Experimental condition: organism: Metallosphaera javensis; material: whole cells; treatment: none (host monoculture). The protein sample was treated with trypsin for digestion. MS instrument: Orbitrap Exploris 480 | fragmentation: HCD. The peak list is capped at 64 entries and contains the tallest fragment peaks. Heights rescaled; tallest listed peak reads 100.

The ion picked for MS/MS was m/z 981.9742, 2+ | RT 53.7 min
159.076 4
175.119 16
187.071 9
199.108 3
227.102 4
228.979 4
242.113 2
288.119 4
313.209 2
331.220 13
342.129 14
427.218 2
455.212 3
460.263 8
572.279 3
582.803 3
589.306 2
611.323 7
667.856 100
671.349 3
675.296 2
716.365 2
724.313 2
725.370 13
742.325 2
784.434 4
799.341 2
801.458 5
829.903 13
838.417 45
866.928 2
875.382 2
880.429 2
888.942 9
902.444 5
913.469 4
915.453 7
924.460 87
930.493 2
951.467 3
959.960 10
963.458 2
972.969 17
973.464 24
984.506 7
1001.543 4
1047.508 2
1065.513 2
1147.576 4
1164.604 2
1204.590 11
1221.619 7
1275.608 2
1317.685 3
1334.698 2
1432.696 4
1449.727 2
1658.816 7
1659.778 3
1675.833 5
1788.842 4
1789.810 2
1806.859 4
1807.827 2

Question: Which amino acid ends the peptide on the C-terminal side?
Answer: Arginine, i.e. R.

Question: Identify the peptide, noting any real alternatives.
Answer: DATPEDLGYAELVEERR
Match probability: 0.99
Competing matches: -

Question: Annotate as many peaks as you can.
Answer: 159.076 a2; 175.119 y1; 187.071 b2; 199.108 int. TP; 227.102 int. PE; 288.119 b3; 313.209 y2-H2O; 331.220 y2; 342.129 int. PED; 455.212 int. PEDL; 460.263 y3; 572.279 y4-NH3; 582.803 y9(2+); 589.306 y4; 667.856 y11(2+); 671.349 y5-NH3; 675.296 int. PEDLGY; 716.365 y12-H2O(2+); 724.313 b7-H2O; 725.370 y12(2+); 742.325 b7; 784.434 y6-NH3; 799.341 b8; 801.458 y6; 829.903 y14-NH3(2+); 838.417 y14(2+); 880.429 y15-NH3(2+); 888.942 y15(2+); 913.469 y7-NH3; 915.453 y16-H2O(2+); 924.460 y16(2+); 930.493 y7; 972.969 precursor-H2O(2+); 973.464 precursor-NH3(2+); 984.506 y8-NH3; 1001.543 y8; 1147.576 y9-NH3; 1164.604 y9; 1204.590 y10-NH3; 1221.619 y10; 1317.685 y11-NH3; 1334.698 y11; 1432.696 y12-NH3; 1449.727 y12; 1658.816 y14-NH3; 1675.833 y14; 1788.842 b16

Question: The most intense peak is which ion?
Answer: At m/z 667.856 the ion is y11(2+), which denotes the last 11 residues (LGYAELVEERR), charge 2+.

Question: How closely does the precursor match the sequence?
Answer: Expected m/z 981.9738; deviation +0.4 ppm.